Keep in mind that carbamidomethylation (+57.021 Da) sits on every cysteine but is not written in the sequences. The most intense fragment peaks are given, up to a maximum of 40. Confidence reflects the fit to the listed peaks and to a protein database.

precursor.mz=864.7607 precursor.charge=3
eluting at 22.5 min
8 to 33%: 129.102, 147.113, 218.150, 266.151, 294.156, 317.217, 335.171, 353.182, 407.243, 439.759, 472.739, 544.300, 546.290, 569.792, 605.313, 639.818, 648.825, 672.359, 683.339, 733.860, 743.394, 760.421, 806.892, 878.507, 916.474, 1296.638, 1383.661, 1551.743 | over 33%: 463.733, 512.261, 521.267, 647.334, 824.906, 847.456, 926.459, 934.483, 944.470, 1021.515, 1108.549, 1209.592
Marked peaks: 147.113 is y1 +K, 218.150 is y2 +A, 317.217 is y3 +V, 546.290 is y5 +ND, 647.334 is y6 +T, 760.421 is y7 +L, 847.456 is y8 +S, 934.483 is y9 +S, 1021.515 is y10 +S, 1108.549 is y11 +S, 1551.743 is y16, 824.906 is y17^2+ +P, 294.156 is b3 +GVH, 407.243 is b4 +I, 544.300 is b5 +H, 672.359 is b6 +Q, 743.394 is b7 +A, 944.470 is b10 +GGS, 472.739 is b10^2+, 521.267 is b11^2+ +P, 569.792 is b12^2+ +P, 605.313 is b13^2+ +A, 1296.638 is b14 +S, 648.825 is b14^2+, 916.474 is y9-H2O, 926.459 is b10-H2O, 463.733 is b10-H2O^2+, 512.261 is b11-H2O^2+, 639.818 is b14-H2O^2+, 683.339 is b15-H2O^2+, 733.860 is b16-H2O^2+, 129.102 is a2, 266.151 is int PPA, 353.182 is int SPPA
Match: GVHIHQAGGSPPASSTSSSSLTNDVAK
Chance of being right: 99%
Not ruled out: none close
Molecular formula: C107H174N34O41 | Share of listed intensity explained: 91%

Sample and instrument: Fragmented by HCD. The peptides are synthetic standards.